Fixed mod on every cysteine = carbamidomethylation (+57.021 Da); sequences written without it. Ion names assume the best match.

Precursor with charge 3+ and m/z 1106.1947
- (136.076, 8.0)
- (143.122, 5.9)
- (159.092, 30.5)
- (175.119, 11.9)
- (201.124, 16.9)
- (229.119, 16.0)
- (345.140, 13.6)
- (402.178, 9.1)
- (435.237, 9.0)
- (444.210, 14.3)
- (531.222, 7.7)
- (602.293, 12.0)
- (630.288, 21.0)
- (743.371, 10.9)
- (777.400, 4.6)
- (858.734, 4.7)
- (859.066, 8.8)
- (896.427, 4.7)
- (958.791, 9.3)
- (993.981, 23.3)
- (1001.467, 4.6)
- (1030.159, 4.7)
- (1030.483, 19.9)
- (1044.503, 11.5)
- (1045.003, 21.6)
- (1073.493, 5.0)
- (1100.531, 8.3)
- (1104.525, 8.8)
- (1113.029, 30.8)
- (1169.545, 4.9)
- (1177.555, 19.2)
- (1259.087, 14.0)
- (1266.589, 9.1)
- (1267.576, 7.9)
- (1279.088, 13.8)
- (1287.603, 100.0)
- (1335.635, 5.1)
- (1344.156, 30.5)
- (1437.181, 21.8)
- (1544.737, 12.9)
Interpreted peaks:
* 175.12 = y1 +R
* 435.24 = y3 +YP
* 777.40 = y6 +RGE
* 993.98 = y16^2+
* 1044.50 = y17^2+ +T
* 1113.03 = y18^2+ +H
* 1177.56 = y19^2+ +E
* 1259.09 = y20^2+ +Y
* 1287.60 = y21^2+ +G
* 1437.18 = y23^2+ +WI
* 1544.74 = y26^2+ +SGA
* 1030.16 = y26^3+
* 229.12 = b2 +VE
* 444.21 = b5 +SGA
* 630.29 = b6 +W
* 743.37 = b7 +I
* 1104.53 = y18-17^2+
* 1279.09 = y21-17^2+
* 1335.64 = y22-17^2+
* 201.12 = a2
* 602.29 = a6
* 345.14 = internal ESGA
* 402.18 = internal SGAW
* 531.22 = internal YEHT
* 136.08 = Imm-Y
* 159.09 = Imm-W
* 1045.00 = y17^2+ isotope
Proposed sequence: VESGAWIGYEHTSFCGQQFILERGEYPR 0.90
PTMs: only the fixed ones | Calculated monoisotopic mass: 3315.5407 Da | Mass error: +6.5 ppm | Matched intensity: 79% | From protein: Beta-crystallin A3 (CRYBA1, P05813) | Organism: Homo sapiens | Neutral mass: 3315.562 Da

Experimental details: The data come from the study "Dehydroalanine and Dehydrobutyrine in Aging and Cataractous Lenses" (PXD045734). The sample was obtained from Homo sapiens. Recorded for this sample: material: lens fiber cells; extract: urea-insoluble fraction; lens region: outer nucleus. The protease used was trypsin. Acquisition details: instrument Q Exactive, fragmentation HCD.